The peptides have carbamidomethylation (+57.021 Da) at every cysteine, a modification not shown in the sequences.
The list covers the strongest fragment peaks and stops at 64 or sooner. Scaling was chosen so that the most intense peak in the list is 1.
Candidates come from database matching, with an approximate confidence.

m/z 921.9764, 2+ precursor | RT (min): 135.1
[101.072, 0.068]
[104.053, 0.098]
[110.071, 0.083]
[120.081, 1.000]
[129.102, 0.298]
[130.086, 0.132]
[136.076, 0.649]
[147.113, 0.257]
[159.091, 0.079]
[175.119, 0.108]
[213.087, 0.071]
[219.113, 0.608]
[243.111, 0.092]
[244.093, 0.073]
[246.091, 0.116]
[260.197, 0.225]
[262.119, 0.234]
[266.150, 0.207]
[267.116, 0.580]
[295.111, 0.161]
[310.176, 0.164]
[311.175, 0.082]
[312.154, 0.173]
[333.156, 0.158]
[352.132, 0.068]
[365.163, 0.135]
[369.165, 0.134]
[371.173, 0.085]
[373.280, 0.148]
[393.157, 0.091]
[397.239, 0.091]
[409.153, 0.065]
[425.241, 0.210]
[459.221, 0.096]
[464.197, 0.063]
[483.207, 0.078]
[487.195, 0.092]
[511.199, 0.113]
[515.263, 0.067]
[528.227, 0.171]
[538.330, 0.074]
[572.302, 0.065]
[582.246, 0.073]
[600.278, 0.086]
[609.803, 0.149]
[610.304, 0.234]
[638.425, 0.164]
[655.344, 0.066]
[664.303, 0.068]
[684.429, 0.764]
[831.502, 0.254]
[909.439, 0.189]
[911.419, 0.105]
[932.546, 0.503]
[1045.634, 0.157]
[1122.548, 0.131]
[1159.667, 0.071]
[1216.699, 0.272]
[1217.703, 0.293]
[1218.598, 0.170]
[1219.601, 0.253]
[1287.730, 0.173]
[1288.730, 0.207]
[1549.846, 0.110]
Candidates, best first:
* YMGGFAGNITFPS[Formyl]VILK | 85%
Chemical formula: C87H131N19O23S | Mass error: -0.2 ppm | Bond coverage: 13 of 16 | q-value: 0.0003 | Source protein: NADH dehydrogenase [ubiquinone] 1 beta subcomplex subunit 3 (Ndufb3, Q9CQZ6) | Protein positions: 59-75 | Species: Mus musculus | Residues whose order the peaks leave open: Y1-M2, P12-V14
Fragment annotation:
[101.072, 0.068] ?
[104.053, 0.098] immonium M
[110.071, 0.083] ?
[120.081, 1.000] immonium F
[129.102, 0.298] y1-H2O
[130.086, 0.132] y1-NH3
[136.076, 0.649] immonium Y
[147.113, 0.257] y1
[159.091, 0.079] ?
[175.119, 0.108] ?
[213.087, 0.071] int. PS[Formyl]
[219.113, 0.608] int. FA
[243.111, 0.092] int. AGN
[244.093, 0.073] ?
[246.091, 0.116] int. MGG
[260.197, 0.225] y2
[262.119, 0.234] int. GGF
[266.150, 0.207] ?
[267.116, 0.580] a2
[295.111, 0.161] b2
[310.176, 0.164] ?
[311.175, 0.082] ?
[312.154, 0.173] int. PS[Formyl]V
[333.156, 0.158] int. GGFA
[352.132, 0.068] b3
[365.163, 0.135] ?
[369.165, 0.134] ?
[371.173, 0.085] ?
[373.280, 0.148] y3
[393.157, 0.091] int. MGGF
[397.239, 0.091] ?
[409.153, 0.065] b4
[425.241, 0.210] int. PS[Formyl]VI
[459.221, 0.096] int. FPS[Formyl]V
[464.197, 0.063] ?
[483.207, 0.078] ?
[487.195, 0.092] ?
[511.199, 0.113] ?
[515.263, 0.067] ?
[528.227, 0.171] ?
[538.330, 0.074] ?
[572.302, 0.065] ?
[582.246, 0.073] ?
[600.278, 0.086] ?
[609.803, 0.149] ?
[610.304, 0.234] ?
[638.425, 0.164] ?
[655.344, 0.066] ?
[664.303, 0.068] ?
[684.429, 0.764] y6
[831.502, 0.254] y7
[909.439, 0.189] ?
[911.419, 0.105] ?
[932.546, 0.503] y8
[1045.634, 0.157] y9
[1122.548, 0.131] ?
[1159.667, 0.071] y10
[1216.699, 0.272] y11
[1217.703, 0.293] y11 isotope
[1218.598, 0.170] ?
[1219.601, 0.253] ?
[1287.730, 0.173] y12
[1288.730, 0.207] y12 isotope
[1549.846, 0.110] ?

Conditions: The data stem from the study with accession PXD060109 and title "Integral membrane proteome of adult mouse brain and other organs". This sample is of Mus musculus origin. The sample: genotype: wild type; material: heart; extract: integral membrane fraction (carbonate-extracted); time: adult. Peptides were produced with trypsin as the protease.